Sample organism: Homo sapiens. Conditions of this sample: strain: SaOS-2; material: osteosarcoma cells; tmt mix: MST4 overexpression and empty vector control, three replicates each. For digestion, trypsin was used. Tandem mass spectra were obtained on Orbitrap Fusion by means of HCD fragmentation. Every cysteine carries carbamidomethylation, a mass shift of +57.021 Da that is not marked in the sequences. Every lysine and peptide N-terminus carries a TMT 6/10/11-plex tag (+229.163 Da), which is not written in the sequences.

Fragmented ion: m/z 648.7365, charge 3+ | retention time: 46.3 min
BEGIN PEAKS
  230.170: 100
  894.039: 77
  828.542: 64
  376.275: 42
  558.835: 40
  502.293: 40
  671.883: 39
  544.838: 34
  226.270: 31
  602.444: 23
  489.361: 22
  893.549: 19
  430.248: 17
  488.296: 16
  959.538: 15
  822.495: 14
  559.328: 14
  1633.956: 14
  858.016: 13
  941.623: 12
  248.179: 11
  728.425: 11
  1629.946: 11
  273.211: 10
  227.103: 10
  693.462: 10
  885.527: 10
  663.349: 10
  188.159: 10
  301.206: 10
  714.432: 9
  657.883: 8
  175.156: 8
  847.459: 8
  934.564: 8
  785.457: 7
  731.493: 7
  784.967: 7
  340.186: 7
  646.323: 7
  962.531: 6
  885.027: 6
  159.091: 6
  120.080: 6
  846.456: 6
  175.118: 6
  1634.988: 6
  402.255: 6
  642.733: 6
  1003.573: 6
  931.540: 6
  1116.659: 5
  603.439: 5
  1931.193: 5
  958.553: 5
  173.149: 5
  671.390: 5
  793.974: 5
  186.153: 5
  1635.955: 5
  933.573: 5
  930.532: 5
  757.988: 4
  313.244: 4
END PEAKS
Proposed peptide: AEESKLPEILK, 0.99
Elemental formula: C80[13C]12H157N16[15N]3O25 | Calculated mass: 1943.1912 Da | Precursor error: -1.8 ppm | Backbone bonds with an ion: 10 of 10 | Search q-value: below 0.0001 | From protein: Prolyl 3-hydroxylase OGFOD1 (OGFOD1, Q8N543) | Residues: 332-342
Peak assignments: y1 376.275; y2 489.361; y3 602.444; y4 731.493; y5 828.542; y6 941.623; y8++ 693.462; y9++ 757.988; y10++ 822.495; b1 301.206; b2 430.248; b4 646.323; b5 1003.573; b5++ 502.293; b6 1116.659; b6++ 558.835; b8++ 671.883; b9++ 728.425; b10++ 784.967; a1 273.211; a2 402.255; parent-H2O+++ 642.733; PE internal 227.103; LPE internal 340.186; whole tag 230.170